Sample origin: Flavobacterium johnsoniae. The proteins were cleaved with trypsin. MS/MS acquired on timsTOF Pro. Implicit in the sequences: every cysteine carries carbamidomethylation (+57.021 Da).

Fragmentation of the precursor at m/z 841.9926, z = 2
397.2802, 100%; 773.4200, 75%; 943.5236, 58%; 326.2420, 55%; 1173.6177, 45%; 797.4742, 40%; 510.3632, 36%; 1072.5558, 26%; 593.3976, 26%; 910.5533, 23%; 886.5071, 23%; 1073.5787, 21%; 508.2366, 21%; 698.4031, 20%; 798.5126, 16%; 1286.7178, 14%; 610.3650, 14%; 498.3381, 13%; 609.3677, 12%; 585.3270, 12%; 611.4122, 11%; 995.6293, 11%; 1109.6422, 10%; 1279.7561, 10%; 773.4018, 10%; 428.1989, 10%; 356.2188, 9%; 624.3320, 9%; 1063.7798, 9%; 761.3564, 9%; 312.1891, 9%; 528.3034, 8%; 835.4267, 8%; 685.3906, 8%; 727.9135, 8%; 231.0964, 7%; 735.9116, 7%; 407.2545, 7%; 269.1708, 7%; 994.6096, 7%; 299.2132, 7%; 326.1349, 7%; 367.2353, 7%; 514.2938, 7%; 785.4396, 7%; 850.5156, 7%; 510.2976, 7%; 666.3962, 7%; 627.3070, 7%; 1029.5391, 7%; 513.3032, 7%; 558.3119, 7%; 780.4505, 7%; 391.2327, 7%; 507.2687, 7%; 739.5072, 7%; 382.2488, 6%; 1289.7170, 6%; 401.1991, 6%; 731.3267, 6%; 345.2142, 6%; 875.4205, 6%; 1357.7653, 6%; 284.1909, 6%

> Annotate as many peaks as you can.
391.2327 [y3 +MIK]; 773.4200 [y7]; 886.5071 [y8 +I]; 943.5236 [y9 +G]; 1072.5558 [y10 +E]; 1173.6177 [y11 +T]; 1286.7178 [y12 +I]; 735.9116 [y14(2+) +IA]; 326.2420 [b3 +VII]; 397.2802 [b4 +A]; 510.3632 [b5 +I]; 611.4122 [b6 +T]; 797.4742 [b8 +EG]; 910.5533 [b9 +I]; 593.3976 [b6-H2O]; 231.0964 [int. TE]; 367.2353 [int. GIPV]; 401.1991 [int. ITEG]

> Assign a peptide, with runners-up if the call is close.
VIIAITEGIPVADMIK (very high)

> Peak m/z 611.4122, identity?
For m/z 611.4122, the assignment is b6: the first 6 residues (VIIAIT), charge 1+.

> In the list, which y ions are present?
y3, y7, y8, y9, y10, y11, y12 and y14.